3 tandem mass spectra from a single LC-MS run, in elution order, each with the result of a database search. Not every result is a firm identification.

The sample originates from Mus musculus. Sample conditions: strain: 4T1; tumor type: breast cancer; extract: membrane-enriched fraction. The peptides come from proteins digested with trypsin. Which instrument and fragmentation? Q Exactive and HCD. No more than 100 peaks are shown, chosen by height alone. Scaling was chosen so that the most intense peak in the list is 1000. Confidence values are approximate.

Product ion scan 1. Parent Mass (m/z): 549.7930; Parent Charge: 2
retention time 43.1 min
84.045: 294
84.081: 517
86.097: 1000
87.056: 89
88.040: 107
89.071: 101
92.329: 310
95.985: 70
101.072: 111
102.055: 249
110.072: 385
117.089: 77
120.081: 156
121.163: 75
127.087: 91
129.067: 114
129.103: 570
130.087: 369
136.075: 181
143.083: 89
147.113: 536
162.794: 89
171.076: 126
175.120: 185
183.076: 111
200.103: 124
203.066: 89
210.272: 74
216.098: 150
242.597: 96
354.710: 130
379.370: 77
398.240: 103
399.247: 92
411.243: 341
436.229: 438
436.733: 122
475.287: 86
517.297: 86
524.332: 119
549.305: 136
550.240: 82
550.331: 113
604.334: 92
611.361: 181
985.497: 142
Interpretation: unidentified
Neutral mass: 1097.571 Da

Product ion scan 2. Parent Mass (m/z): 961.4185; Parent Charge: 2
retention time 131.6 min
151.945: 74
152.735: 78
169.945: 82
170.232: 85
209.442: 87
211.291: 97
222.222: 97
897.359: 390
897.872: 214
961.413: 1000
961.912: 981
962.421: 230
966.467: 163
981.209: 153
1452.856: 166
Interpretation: HFPGEDGDTDEEFWIK (low, 50%)
Neutral mass: 1920.822 Da
Assignments:
mz,ion
961.413,precursor^2
961.912,precursor^2 isotope
962.421,precursor^2 2nd isotope
966.467,y7

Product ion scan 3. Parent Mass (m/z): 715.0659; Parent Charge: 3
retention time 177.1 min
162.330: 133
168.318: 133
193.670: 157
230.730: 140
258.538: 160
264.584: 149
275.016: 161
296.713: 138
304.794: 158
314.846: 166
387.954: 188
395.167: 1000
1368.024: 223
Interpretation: unidentified
Neutral mass: 2142.176 Da